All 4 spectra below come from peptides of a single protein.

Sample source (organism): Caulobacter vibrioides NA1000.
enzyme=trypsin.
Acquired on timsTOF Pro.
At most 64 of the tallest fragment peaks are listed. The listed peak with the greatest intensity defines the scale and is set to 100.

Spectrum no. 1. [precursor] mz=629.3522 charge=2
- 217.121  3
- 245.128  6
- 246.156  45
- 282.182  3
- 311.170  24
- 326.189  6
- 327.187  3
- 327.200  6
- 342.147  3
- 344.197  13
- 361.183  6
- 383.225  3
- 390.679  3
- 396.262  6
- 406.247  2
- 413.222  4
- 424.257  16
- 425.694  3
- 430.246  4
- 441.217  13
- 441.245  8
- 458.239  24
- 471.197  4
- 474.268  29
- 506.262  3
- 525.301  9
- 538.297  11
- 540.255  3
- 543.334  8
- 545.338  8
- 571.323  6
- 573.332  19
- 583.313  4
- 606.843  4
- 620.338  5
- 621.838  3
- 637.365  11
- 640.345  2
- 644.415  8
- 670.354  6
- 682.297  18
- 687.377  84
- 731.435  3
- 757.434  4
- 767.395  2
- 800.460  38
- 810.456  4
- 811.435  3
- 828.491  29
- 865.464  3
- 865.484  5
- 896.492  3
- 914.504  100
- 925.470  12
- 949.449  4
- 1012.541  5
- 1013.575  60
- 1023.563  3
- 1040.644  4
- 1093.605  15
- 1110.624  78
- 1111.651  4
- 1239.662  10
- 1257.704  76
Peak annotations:
| m/z | ion |
|---|---|
| 914.504 | y8 |
| 687.377 | y6 |
| 1110.624 | y10 |
| 1013.575 | y9 |
| 246.156 | y2 |
| 800.460 | y7 |
| 474.268 | y4 |
| 458.239 | b4 |
| 311.170 | int PVN |
| 573.332 | y5 |
| 424.257 | int PVNI |
| 1093.605 | y10-NH3 |
| 441.217 | b4-NH3 |
| 344.197 | b3 |
| 538.297 | int PVNIN |
| 637.365 | int PVNINV |
| 441.245 | int VNIN |
| 670.354 | y6-NH3 |
| 571.323 | b5 |
| 245.128 | b2 |
| 327.200 | int VNI |
| 326.189 | b3-H2O |
| 361.183 | y3 |
| 1012.541 | b9 |
| 620.338 | precursor-H2O(2+) |
| 430.246 | a4 |
| 896.492 | y8-H2O |
Peptide call: FPVNINVLDAR, firm, 99%

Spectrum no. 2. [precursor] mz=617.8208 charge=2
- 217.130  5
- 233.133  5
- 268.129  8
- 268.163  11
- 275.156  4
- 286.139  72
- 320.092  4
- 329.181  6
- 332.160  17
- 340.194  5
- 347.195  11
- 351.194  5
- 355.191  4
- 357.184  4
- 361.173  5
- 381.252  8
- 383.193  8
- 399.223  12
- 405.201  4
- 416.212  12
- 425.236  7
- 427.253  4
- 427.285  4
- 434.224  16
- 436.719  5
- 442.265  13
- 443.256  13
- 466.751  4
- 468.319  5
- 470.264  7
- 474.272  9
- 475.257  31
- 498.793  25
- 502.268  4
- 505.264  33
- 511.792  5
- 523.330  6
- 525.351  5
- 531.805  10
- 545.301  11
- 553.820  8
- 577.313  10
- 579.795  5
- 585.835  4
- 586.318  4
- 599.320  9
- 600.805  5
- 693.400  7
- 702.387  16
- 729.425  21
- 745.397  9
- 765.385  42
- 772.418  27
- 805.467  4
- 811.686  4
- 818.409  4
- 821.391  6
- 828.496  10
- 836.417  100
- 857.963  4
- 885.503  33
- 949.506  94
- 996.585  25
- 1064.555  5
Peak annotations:
| m/z | ion |
|---|---|
| 836.417 | y8 |
| 949.506 | y9 |
| 286.139 | b3 |
| 765.385 | y7 |
| 885.503 | y9-CH4SO |
| 505.264 | y5 |
| 475.257 | y9(2+) |
| 772.418 | y8-CH4SO |
| 434.224 | y4 |
| 442.265 | a5 |
| 443.256 | y9-CH4SO(2+) |
| 399.223 | b4 |
| 416.212 | y4-H2O |
| 347.195 | y3 |
| 531.805 | y10(2+) |
| 268.129 | b3-H2O |
| 383.193 | y7(2+) |
| 470.264 | b5 |
| 329.181 | y3-H2O |
| 351.194 | y7-CH4SO(2+) |
| 466.751 | y9-NH3(2+) |
| 818.409 | y8-H2O |
Peptide call: DGILAM[+15.9949]LASEAK, firm, 99%

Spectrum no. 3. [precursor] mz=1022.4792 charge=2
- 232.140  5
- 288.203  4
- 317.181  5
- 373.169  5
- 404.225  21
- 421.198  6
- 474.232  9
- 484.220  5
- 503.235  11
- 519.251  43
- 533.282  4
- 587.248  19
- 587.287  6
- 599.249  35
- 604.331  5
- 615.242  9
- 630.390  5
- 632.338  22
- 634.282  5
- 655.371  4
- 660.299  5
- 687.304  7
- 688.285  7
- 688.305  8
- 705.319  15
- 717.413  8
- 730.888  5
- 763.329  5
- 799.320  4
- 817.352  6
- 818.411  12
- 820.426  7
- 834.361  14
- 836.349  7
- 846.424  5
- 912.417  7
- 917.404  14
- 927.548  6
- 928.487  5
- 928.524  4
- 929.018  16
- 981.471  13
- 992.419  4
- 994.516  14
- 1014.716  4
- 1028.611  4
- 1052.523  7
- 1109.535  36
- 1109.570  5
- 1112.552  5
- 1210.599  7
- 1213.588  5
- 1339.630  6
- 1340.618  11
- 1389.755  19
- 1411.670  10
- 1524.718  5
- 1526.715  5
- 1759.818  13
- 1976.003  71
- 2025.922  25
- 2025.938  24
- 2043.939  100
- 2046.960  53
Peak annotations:
| m/z | ion |
|---|---|
| 2043.939 | precursor |
| 519.251 | y5 |
| 1109.535 | y10 |
| 632.338 | y6 |
| 404.225 | y4 |
| 705.319 | b7 |
| 834.361 | b8 |
| 917.404 | b9-H2O |
| 981.471 | y8 |
| 818.411 | y7 |
| 687.304 | b7-H2O |
| 688.285 | b7-NH3 |
| 1052.523 | y9 |
| 1210.599 | y11 |
| 817.352 | b8-NH3 |
| 1339.630 | y12 |
| 373.169 | b4 |
| 1524.718 | y14 |
| 232.140 | y2 |
| 634.282 | b6 |
| 992.419 | b10 |
Peptide call: DGLSFNAETGAYWIDTAGR, firm, 99%

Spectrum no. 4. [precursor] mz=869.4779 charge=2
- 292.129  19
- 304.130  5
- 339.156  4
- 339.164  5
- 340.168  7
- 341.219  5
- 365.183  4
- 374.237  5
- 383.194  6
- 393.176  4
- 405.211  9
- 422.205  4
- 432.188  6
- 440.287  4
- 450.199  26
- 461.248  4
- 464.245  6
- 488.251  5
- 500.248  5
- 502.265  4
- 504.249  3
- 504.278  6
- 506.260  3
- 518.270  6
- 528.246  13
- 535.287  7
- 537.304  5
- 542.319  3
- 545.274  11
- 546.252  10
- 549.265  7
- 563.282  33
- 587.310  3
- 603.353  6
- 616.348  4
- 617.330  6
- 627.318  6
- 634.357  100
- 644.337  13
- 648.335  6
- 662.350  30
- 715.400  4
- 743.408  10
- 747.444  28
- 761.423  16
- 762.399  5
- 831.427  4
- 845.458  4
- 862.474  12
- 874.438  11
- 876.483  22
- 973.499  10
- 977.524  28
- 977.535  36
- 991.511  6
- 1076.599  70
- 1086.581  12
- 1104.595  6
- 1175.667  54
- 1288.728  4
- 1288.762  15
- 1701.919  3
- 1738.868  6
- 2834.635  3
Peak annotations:
| m/z | ion |
|---|---|
| 634.357 | y5 |
| 1076.599 | y9 |
| 1175.667 | y10 |
| 977.535 | y8 |
| 563.282 | b5 |
| 662.350 | b6 |
| 747.444 | y6 |
| 450.199 | b4 |
| 876.483 | y7 |
| 292.129 | int YQ |
| 761.423 | b7 |
| 1288.762 | y11 |
| 644.337 | b6-H2O |
| 1086.581 | b10-H2O |
| 862.474 | b8 |
| 545.274 | b5-H2O |
| 973.499 | b9-H2O |
| 546.252 | b5-NH3 |
| 743.408 | b7-H2O |
| 405.211 | int YQI |
| 535.287 | a5 |
| 991.511 | b9 |
| 1104.595 | b10 |
| 617.330 | y5-NH3 |
| 432.188 | b4-H2O |
| 374.237 | y3 |
| 304.130 | b3-H2O |
| 488.251 | int PYQV |
| 341.219 | int QIV |
| 537.304 | y4 |
| 422.205 | a4 |
| 440.287 | int QIVV |
| 393.176 | int TYQ |
| 502.265 | int IPYQ |
| 506.260 | int TYQI |
Peptide call: GTYQIVVTEIPYQVK, firm, 99%

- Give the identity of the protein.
  DNA topoisomerase 4 subunit A (parC, O54478).

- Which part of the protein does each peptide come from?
  GTYQIVVTEIPYQVK (265-279), FPVNINVLDAR (340-350), DGILAMLASEAK (460-471), DGLSFNAETGAYWIDTAGR (707-725).

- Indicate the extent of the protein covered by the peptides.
  Of the 759 residues in the protein, the peptides cover 57, or 8%.